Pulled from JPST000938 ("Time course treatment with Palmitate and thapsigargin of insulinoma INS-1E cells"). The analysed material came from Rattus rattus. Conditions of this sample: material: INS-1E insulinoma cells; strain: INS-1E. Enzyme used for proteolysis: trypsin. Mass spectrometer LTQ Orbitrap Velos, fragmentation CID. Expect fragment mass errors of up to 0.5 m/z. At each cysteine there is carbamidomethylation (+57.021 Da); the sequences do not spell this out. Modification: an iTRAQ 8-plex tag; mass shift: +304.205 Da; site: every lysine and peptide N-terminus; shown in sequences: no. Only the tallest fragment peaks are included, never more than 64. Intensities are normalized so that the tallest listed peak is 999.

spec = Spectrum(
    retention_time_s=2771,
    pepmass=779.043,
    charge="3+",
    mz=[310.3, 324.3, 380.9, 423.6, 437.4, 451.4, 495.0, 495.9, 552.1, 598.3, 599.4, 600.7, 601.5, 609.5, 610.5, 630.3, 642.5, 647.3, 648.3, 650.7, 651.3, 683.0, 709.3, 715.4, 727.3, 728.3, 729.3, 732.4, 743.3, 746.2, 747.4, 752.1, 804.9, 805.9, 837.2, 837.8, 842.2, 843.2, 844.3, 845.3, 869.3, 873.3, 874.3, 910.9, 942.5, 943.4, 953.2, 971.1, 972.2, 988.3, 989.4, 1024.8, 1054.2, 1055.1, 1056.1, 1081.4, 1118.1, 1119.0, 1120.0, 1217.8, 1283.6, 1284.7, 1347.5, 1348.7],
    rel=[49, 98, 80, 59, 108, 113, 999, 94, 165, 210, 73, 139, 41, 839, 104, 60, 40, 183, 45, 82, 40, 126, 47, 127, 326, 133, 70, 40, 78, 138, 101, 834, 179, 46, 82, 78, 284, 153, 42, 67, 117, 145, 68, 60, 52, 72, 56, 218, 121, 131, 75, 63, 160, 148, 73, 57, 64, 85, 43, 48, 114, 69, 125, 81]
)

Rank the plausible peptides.
RGEIIDNDM(ox)EDEFYLR
Est. probability: 99%
Alternative assignments: -

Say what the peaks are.
495.0: b6^2 | 609.5: b8^2 | 727.3: y5 | 842.2: y6 | 971.1: y7 | 598.3: y4 | 647.3: b3 | 804.9: b11^2 | 552.1: b7^2 | 843.2: y6+i | 873.3: b5 | 728.3: y5+i | 988.3: b6 | 683.0: b9^2 | 1347.5: y10 | 972.2: y7+i | 869.3: b12^2 | 437.4: b5^2 | 324.3: b3^2 | 1348.7: y10+i | 380.9: b4^2 | 743.3: b4-17 | 989.4: b6+i | 599.4: y4+i | 874.3: b5+i | 630.3: b3-17 | 709.3: y5-18 | 648.3: b3+i

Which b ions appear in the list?
b3, b4, b5, b6, b7, b8, b9, b11 and b12.

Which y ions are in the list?
y4, y5, y6, y7 and y10.

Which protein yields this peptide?
Beta-catenin-like protein 1 (Ctnnbl1, Q4V8K2, Rattus norvegicus), residues 469 to 484.

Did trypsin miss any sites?
Number missed: 1, directly after R1.